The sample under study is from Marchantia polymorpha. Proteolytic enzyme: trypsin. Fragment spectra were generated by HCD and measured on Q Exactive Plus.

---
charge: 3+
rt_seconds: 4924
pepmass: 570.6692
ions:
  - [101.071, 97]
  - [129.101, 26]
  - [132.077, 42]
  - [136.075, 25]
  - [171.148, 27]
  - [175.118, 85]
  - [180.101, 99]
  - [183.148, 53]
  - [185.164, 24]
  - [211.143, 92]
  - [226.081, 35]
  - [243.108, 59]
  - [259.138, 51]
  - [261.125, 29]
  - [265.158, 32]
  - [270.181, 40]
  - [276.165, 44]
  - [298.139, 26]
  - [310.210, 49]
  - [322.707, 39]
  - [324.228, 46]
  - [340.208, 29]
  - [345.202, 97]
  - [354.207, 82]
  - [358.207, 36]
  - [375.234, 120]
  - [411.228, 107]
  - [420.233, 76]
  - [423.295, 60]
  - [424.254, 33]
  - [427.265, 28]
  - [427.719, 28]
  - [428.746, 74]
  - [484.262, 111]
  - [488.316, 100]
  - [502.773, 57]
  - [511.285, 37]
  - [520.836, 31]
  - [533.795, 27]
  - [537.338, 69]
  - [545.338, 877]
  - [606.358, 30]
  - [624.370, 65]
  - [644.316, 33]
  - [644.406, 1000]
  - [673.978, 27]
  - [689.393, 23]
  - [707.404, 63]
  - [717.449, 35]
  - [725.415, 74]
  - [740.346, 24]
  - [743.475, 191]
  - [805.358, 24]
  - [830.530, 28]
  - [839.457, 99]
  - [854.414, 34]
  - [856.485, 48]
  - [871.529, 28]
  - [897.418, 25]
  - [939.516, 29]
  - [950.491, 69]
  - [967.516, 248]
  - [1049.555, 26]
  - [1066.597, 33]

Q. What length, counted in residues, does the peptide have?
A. Residue count: 16.

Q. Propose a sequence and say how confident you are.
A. IPIVNSTNQVVGIVTR, probability 0.98

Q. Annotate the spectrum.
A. y(1) 175.118, y(2) 276.165, y(3) 375.234, y(4) 488.316, y(5) 545.338, y(6) 644.406, y(6)^2 322.707, y(7) 743.475, y(8) 871.529, b(2) 211.143, b(3) 324.228, b(4) 423.295, b(5) 537.338, b(6) 624.370, b(7) 725.415, b(8) 839.457, b(9) 967.516, y(2)-NH3 259.138, y(3)-NH3 358.207, y(8)-H2O^2 427.265, b(6)-H2O 606.358, b(7)-H2O 707.404, b(9)-NH3 950.491, b(10)-NH3 1049.555, a(2) 183.148, a(9) 939.516, internal NQ 243.108, internal VGI 270.181, internal PIV 310.210, internal PIVN 424.254, internal PIVNS 511.285, Imm-Q 101.071

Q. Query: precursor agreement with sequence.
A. Since the calculated m/z is 570.6685, the error works out to +1.3 ppm.

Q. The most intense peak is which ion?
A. m/z: 644.406 | Ion: y(6) | Description: the last 6 residues (VGIVTR), charge 1+

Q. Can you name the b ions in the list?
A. b2, b3, b4, b5, b6, b7, b8 and b9.